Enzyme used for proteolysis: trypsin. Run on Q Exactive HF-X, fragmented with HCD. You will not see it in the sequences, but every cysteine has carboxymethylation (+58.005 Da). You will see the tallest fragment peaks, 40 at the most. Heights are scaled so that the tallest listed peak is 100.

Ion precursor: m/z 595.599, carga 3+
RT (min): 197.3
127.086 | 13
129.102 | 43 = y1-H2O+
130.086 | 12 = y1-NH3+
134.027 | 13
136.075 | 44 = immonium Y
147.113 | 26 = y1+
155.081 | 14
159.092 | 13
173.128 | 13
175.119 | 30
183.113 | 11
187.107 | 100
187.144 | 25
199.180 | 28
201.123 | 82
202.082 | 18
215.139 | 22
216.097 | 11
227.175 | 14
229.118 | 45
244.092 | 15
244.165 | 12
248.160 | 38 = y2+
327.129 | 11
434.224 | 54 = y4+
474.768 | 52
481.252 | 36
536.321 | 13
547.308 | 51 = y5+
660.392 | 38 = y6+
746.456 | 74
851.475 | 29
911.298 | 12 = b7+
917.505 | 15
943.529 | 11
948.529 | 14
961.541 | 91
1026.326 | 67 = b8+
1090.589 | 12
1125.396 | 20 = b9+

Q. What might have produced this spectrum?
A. N(+0.98)GCRPYCDVLIGETK
Certainty: 95%
Other candidates: none

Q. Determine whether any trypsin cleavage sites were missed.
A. Zero missed sites.